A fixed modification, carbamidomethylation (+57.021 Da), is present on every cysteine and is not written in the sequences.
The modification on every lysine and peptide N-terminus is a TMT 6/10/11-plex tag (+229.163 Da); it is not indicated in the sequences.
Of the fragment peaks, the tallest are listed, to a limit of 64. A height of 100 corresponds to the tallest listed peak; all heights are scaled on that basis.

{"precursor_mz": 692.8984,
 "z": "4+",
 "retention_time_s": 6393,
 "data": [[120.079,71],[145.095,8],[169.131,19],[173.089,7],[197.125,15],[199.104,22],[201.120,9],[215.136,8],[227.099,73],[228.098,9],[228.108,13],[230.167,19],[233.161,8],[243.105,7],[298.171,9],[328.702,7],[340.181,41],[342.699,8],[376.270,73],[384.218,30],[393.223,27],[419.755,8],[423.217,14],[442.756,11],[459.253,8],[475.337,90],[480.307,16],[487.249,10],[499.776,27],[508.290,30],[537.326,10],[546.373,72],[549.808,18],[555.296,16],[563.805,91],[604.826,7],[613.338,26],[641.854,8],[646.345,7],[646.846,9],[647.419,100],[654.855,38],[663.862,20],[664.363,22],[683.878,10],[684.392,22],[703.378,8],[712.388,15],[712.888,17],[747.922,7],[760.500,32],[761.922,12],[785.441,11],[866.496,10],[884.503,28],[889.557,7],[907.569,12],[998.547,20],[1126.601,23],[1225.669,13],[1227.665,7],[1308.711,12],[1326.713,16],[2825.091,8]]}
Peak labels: [(120.079, "immonium F"), (145.095, "TA-CO internal"), (169.131, "PV-CO internal"), (173.089, "TA internal"), (197.125, "PV internal"), (199.104, "TP internal"), (201.120, "TV internal"), (215.136, "LT internal"), (227.099, "PE internal"), (230.167, "intact tag"), (243.105, "NQ internal"), (298.171, "VTP internal"), (340.181, "PEL internal"), (342.699, "b_4++"), (376.270, "y_1+"), (384.218, "b_5-H2O++"), (393.223, "b_5++"), (423.217, "PVPE internal"), (442.756, "b_6++"), (475.337, "y_2+"), (480.307, "b_2+"), (487.249, "PELF internal"), (499.776, "b_7++"), (537.326, "b_3+"), (546.373, "y_3+"), (555.296, "b_8-NH3++"), (563.805, "b_8++"), (604.826, "b_9-NH3++"), (613.338, "b_9++"), (647.419, "y_4+"), (654.855, "b_10-H2O++"), (663.862, "b_10++"), (664.363, "b_10++ M+1"), (684.392, "b_4+"), (703.378, "b_11-H2O++"), (712.388, "b_11++"), (712.888, "b_11++ M+1"), (760.500, "y_5+"), (761.922, "b_12++"), (785.441, "b_5+"), (866.496, "b_6-H2O+"), (884.503, "b_6+"), (889.557, "y_6-H2O+"), (907.569, "y_6+"), (998.547, "b_7+"), (1126.601, "b_8+"), (1225.669, "b_9+"), (1308.711, "b_10-H2O+"), (1326.713, "b_10+")]
ID: IHGFTVNQVTPVPELFLTAVK (0.99)
Chemical formula: C125[13C]8H212N28[15N]2O33
Calculated mass: 2767.6042 Da
Matched intensity: 89%
Cleavages seen: 17 of 20
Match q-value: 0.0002
From protein: Presequence protease, mitochondrial (Pitrm1, Q8K411)
Location: 46-66
Organism: Mus musculus
Neutral mass: 2767.564 Da
Residues the ladder does not order: I1-H2, P13-L15

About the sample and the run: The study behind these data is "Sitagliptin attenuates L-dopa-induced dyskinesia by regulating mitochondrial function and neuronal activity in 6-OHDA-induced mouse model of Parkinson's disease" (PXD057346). The biological material was derived from Mus musculus. The sample: run type: fraction series; material: striatum; mixed conditions: vehicle + L-dopa and sitagliptin + L-dopa; fraction: fraction 05. The protease used was trypsin. Fragmentation by HCD; spectra measured on Orbitrap Exploris 240.